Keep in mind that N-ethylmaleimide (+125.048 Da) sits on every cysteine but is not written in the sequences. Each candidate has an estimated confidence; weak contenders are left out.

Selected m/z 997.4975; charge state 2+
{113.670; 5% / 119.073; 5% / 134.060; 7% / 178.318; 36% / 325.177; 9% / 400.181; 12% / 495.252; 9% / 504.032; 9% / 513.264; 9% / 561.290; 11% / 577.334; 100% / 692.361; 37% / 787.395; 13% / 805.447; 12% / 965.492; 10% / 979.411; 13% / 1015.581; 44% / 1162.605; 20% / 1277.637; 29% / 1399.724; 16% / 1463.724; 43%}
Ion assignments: 513.264 -> b6-H2O; 577.334 -> y5; 692.361 -> y6; 805.447 -> y7; 979.411 -> b9; 1015.581 -> y9; 1162.605 -> y10; 1277.637 -> y11; 1399.724 -> y12-CH4SO; 1463.724 -> y12
First choice: ISSGSVWDM[Oxidation]PLIDPGYLK
Confidence: probable
Next best: -
Mods: oxidation on M9
Mass error: -3.1 ppm
Explained intensity: 72%
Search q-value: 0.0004
Protein's organism: Rhodotorula toruloides
Stretches of unproven order: I1-V6, P10-L11, P14-K18

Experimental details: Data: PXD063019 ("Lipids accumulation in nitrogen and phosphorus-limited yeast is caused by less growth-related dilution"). Organisms in this study: Yarrowia lipolytica and Rhodotorula toruloides. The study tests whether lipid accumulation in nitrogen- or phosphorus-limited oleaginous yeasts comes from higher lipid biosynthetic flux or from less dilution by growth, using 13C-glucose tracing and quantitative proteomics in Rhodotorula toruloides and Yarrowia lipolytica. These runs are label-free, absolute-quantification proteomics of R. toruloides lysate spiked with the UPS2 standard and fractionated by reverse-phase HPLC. Sample conditions: strain: IFO0880; material: cells; method: label-free data-dependent acquisition, Orbitrap Fusion Lumos. Digestion protease: trypsin. The peptide ions were fragmented by HCD.